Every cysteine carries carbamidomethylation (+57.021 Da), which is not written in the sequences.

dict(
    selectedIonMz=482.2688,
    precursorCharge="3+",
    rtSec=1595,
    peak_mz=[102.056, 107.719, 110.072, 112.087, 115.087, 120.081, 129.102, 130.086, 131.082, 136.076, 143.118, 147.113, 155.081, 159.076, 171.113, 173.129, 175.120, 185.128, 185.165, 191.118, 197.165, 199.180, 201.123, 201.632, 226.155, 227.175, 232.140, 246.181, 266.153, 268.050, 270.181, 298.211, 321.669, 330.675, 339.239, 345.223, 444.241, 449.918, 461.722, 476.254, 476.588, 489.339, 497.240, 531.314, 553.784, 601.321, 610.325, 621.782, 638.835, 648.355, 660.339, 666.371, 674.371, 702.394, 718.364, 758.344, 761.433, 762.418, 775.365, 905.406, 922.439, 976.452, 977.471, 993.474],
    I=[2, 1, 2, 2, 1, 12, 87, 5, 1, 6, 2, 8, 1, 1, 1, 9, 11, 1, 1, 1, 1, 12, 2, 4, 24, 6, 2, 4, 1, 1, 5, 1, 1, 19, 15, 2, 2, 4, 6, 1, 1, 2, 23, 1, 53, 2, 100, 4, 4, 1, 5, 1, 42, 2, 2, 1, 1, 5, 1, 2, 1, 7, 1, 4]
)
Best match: PKIIAFDEEARR
ID confidence: 0.99
Theoretical neutral mass: 1443.7834 Da | Share of listed intensity explained: 68% | Cleavages seen: 10 of 11 | Observed mass: 1443.785 Da
Peaks accounted for:
* 610.325 = y10^2+
* 553.784 = y9^2+
* 674.371 = y11^2+
* 226.155 = b2
* 497.240 = y8^2+
* 330.675 = y5^2+
* 339.239 = b3
* 120.081 = immonium F
* 199.180 = int(II-28)
* 175.120 = y1
* 976.452 = y8-17
* 461.722 = y7^2+
* 227.175 = int(II)
* 660.339 = y5
* 201.632 = y3^2+
* 993.474 = y8
* 449.918 = y11^3+
* 112.087 = immonium R-17
* 102.056 = immonium E
* 905.406 = y7-17
* 601.321 = y10-18^2+
* 185.128 = int(IA)
* 298.211 = int(IIA)
* 775.365 = y6
* 922.439 = y7
* 321.669 = y5-18^2+
* 758.344 = y6-17
* 476.588 = p-17^3+
* 266.153 = y4^2+

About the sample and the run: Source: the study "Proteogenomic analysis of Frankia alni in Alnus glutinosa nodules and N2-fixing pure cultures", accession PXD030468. The biological source of the sample is Frankia alni. Proteogenomic comparison of the nitrogen-fixing actinobacterium Frankia alni in symbiosis (Alnus glutinosa root nodules, 21 days after inoculation) with nitrogen-replete pure cultures grown on propionate and ammonium. Proteins were quantified by spectral counting to find those more or less abundant in nodules. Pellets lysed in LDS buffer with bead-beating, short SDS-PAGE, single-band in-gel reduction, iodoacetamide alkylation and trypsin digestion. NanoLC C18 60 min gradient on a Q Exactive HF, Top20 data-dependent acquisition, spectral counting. Proteins were cut into peptides with trypsin. The instrument was Q Exactive HF.